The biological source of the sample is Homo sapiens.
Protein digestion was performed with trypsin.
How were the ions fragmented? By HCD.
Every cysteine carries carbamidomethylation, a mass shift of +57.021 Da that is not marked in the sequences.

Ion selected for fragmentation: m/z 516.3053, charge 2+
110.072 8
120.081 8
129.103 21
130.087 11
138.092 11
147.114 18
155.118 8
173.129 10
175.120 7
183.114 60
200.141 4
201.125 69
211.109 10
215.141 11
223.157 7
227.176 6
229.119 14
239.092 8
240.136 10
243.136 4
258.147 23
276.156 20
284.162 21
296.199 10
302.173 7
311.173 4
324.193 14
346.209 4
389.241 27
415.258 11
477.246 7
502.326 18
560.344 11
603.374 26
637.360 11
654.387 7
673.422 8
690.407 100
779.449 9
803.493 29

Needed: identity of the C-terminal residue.
Lysine, symbol K.

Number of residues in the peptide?
It has 9 residues.

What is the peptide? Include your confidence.
EVISTLLEK
Estimated confidence: 99%

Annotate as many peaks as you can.
  147.114 y1
  276.156 y2
  389.241 y3
  502.326 y4
  603.374 y5
  690.407 y6
  803.493 y7
  229.119 b2
  129.103 y1-H2O
  130.087 y1-NH3
  258.147 y2-H2O
  211.109 b2-H2O
  324.193 b3-H2O
  201.125 a2
  215.141 internal-TL
  227.176 internal-LL
  243.136 internal-LE
  284.162 internal-IST-H2O
  302.173 internal-IST
  415.258 internal-ISTL